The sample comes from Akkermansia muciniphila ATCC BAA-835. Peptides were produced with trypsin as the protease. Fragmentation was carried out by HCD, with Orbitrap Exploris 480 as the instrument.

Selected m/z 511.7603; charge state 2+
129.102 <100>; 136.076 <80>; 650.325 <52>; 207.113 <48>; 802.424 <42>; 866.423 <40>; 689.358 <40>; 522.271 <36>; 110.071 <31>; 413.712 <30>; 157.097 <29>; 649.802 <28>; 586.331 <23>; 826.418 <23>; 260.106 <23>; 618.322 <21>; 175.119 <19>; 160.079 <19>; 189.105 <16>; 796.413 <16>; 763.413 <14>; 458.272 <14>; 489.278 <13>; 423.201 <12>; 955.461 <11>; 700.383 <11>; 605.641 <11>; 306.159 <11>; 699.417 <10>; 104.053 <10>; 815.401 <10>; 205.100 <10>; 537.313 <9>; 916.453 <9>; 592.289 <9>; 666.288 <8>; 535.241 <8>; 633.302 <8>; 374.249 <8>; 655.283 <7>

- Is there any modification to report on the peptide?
  Yep: oxidation on M7.

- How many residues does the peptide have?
  Peptide length = 9 residues.

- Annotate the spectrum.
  {"175.119": "y1+ +R", "423.201": "y3+ +M[+15.9949]T", "522.271": "y4+ +V", "650.325": "y5+ +Q", "763.413": "y6+ +L", "866.423": "y7+ +C", "157.097": "b2+ +GV", "260.106": "b3+ +C", "458.272": "y4-CH4SO+", "586.331": "y5-CH4SO+", "633.302": "y5-NH3+", "699.417": "y6-CH4SO+", "802.424": "y7-CH4SO+", "129.102": "a2+", "104.053": "imm. M"}

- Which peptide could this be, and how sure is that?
  GVCLQVM[+15.9949]TR - secure, 99%
Probably co-isolated: MTPEEKKTWTDYYAKR [z=4] - y3+ 374.249, y4+ 537.313, y5+ 700.383, y6+ 815.401, y7+ 916.453